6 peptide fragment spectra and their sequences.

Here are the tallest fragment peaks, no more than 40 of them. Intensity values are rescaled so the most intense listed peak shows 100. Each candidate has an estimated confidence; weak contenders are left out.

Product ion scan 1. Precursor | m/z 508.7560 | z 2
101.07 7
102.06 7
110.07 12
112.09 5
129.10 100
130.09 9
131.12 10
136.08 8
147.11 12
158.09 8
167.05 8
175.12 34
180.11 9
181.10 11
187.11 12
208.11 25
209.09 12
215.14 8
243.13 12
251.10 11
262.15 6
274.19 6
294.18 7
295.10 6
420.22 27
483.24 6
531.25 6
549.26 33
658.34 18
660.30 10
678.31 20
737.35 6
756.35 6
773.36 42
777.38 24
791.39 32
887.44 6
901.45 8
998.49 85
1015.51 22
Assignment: QPLEESASR
How sure: 99%
Peak identities: 101.07 [a1], 102.06 [imm(E)], 112.09 [imm(R-NH3)], 158.09 [y1-NH3], 175.12 [y1], 208.11 [b2-H2O], 209.09 [b2-NH3], 262.15 [y2], 420.22 [y4], 531.25 [y5-H2O], 549.26 [y5], 660.30 [y6-H2O], 678.31 [y6], 737.35 [b7-H2O], 791.39 [y7]

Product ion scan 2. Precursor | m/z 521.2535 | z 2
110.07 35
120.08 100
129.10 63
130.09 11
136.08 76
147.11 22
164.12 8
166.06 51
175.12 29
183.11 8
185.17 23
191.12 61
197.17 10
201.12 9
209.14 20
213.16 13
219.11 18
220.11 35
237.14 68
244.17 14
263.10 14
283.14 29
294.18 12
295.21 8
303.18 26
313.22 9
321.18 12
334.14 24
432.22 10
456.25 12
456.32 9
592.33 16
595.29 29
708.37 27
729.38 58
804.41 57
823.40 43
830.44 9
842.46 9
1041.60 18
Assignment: AFDLYEQR
How sure: 99%
Peak identities: 120.08 [imm(F)], 136.08 [imm(Y)], 175.12 [y1], 191.12 [a2], 219.11 [b2], 263.10 [int. FD], 303.18 [y2], 334.14 [b3], 432.22 [y3], 595.29 [y4], 708.37 [y5], 823.40 [y6]

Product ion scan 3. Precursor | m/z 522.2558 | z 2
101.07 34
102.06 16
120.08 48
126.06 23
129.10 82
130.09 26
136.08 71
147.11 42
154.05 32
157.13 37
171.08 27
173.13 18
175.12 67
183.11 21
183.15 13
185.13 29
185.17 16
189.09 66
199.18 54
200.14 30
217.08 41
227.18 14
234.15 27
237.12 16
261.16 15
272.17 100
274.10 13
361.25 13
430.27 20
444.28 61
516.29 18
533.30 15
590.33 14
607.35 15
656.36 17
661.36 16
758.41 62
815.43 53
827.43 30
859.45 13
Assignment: SEGYYPISK
How sure: 99%
Peak identities: 102.06 [imm(E)], 129.10 [y1-H2O], 130.09 [y1-NH3], 136.08 [imm(Y)], 147.11 [y1], 189.09 [a2], 217.08 [b2], 234.15 [y2], 274.10 [b3], 444.28 [y4], 607.35 [y5], 827.43 [y7]

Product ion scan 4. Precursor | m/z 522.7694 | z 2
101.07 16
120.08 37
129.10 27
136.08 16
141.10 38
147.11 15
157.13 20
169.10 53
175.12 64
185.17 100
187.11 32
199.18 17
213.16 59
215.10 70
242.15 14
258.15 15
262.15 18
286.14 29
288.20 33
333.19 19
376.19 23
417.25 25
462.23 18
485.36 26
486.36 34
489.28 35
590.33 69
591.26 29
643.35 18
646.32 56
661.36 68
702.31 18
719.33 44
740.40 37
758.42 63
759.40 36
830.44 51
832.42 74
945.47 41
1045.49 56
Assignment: VDALNDEIR
How sure: 99%
Peak identities: 175.12 [y1], 187.11 [a2], 215.10 [b2], 258.15 [a3], 286.14 [b3], 288.20 [y2], 417.25 [y3], 646.32 [y5], 759.40 [y6], 830.44 [y7], 945.47 [y8]

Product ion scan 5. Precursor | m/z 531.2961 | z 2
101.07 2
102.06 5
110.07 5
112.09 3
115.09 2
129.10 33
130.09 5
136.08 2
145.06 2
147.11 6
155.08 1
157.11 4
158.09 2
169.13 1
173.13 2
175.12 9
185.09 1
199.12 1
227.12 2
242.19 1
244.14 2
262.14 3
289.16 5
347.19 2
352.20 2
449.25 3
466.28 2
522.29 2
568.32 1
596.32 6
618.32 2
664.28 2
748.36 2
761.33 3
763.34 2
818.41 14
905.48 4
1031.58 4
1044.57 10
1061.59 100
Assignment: RSPSPAPPPR
How sure: 90%
Peak identities: 112.09 [imm(R-NH3)], 157.11 [y1-H2O], 158.09 [y1-NH3], 175.12 [y1], 227.12 [b2-NH3], 244.14 [b2], 347.19 [b7^2], 352.20 [y3-NH3], 449.25 [y4-NH3], 466.28 [y4], 522.29 [parent-H2O^2], 568.32 [a6], 596.32 [b6], 905.48 [y9], 1061.59 [parent]

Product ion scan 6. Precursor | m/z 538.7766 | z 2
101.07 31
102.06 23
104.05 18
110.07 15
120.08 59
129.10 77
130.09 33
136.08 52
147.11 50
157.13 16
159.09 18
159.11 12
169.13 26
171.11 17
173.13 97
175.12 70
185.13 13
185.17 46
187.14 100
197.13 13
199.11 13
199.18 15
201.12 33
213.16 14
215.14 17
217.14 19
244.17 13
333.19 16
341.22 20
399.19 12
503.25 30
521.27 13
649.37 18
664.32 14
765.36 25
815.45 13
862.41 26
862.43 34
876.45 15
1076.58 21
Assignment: TLPTEAMWK
How sure: 99%
Peak identities: 102.06 [imm(E)], 104.05 [imm(M)], 129.10 [y1-H2O], 130.09 [y1-NH3], 147.11 [y1], 159.09 [imm(W)], 187.14 [a2], 197.13 [b2-H2O], 215.14 [b2], 333.19 [y2], 399.19 [int. PTEA], 664.32 [y5], 765.36 [y6], 862.41 [y7]

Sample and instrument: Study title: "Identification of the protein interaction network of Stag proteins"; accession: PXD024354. Sample source (organism): Homo sapiens. Digestion: trypsin. Note that the instrument was Q Exactive. Fragment m/z values are singly charged equivalents where a charge could be assigned, and as recorded otherwise.